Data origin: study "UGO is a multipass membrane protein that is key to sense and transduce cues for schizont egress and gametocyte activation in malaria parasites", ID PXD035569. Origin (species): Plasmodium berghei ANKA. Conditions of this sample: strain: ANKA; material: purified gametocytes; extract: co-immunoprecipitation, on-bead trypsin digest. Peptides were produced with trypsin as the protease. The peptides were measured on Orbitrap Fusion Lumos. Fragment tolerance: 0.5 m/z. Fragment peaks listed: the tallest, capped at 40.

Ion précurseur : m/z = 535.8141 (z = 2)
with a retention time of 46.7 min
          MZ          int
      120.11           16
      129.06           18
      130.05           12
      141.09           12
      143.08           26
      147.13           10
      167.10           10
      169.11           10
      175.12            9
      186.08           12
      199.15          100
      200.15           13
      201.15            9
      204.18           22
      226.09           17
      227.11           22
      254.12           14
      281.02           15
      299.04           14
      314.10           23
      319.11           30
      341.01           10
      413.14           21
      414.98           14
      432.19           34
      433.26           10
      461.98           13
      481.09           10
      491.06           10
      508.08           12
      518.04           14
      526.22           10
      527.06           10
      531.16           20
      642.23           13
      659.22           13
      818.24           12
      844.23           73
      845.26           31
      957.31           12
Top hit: ILGQQVLD(cam)K 0.35; IIGQQVLD(cam)K 0.35; none of these 0.30
The I/L forms fit the peaks equally well.
Ions assigned (first sequence): y1 at 147.13, y2 at 319.11, y3 at 432.19, y4 at 531.16, y5 at 659.22, y7 at 844.23, y8 at 957.31, b2 at 227.11, y1-18 at 129.06, y5-17 at 642.23, a2 at 199.15, y3 M+1 at 433.26, y7 M+1 at 845.26